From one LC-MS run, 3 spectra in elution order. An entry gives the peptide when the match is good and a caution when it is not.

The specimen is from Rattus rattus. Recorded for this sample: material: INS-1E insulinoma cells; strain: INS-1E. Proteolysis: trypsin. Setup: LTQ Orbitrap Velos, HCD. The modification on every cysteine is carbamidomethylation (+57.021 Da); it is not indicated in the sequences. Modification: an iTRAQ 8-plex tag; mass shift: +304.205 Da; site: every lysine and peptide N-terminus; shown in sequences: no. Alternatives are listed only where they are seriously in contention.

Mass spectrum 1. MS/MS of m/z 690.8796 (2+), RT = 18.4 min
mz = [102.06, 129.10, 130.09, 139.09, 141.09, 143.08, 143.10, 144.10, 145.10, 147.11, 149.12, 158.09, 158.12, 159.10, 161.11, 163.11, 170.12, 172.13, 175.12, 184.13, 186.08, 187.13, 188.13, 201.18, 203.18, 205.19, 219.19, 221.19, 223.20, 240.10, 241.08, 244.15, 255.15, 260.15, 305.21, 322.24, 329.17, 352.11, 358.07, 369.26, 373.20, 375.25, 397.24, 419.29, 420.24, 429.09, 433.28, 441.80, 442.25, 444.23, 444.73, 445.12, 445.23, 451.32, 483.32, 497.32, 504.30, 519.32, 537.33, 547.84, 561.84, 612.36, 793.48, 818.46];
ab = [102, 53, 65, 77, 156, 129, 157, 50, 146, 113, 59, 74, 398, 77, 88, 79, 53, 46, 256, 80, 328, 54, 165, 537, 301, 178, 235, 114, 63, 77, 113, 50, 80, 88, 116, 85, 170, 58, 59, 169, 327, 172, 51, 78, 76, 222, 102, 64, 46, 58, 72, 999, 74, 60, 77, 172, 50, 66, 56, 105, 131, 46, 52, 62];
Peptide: none found

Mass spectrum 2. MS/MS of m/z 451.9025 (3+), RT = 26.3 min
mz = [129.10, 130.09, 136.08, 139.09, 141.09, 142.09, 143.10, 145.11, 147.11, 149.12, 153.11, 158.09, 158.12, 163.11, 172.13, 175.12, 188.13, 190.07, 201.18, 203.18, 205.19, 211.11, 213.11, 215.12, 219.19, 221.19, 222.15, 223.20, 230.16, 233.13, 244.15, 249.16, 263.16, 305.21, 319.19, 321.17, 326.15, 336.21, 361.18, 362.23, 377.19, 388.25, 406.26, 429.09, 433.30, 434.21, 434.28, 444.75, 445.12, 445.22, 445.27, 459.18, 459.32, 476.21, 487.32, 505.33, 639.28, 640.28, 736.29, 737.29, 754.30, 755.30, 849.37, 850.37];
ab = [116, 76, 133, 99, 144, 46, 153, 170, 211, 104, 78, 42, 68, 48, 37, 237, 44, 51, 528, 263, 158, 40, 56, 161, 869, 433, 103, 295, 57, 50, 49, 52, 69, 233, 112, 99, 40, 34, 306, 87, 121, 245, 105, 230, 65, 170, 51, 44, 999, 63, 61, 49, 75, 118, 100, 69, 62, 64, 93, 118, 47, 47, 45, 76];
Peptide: unknown

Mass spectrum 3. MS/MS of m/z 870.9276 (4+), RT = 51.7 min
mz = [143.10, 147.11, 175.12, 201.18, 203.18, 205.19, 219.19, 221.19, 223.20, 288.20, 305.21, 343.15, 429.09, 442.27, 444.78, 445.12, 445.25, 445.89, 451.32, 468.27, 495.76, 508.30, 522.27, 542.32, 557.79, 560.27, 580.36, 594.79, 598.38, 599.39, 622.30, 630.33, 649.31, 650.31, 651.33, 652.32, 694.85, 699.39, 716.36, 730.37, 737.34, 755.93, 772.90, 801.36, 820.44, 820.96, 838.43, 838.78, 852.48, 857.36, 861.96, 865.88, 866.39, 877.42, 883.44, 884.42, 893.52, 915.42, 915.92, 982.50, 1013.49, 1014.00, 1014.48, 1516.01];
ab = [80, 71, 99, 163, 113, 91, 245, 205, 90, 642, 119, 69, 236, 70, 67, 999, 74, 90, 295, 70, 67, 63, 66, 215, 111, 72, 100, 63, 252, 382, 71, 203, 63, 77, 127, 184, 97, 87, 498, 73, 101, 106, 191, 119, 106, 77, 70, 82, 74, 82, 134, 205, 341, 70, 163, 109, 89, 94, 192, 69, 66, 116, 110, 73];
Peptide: HTLEEEAENDEEVLTVQDLVDFSPVYR
Estimated probability: 0.90
Residues whose order the peaks leave open: T2-E6, N9-E11, L14-L19, D21-Y26
Annotated peaks: y1 at 175.12; cleaved tag at 305.21; b1 at 442.27; b6++ at 522.27; b7++ at 557.79; b8++ at 622.30; b11++ at 801.36; b12-NH3++ at 857.36; b12++ at 865.88; y7-NH3 at 866.39; y7 at 883.44; b13++ at 915.42; b13++ isotope at 915.92; y8 at 982.50; b15-H2O++ at 1013.49; b15-NH3++ at 1014.00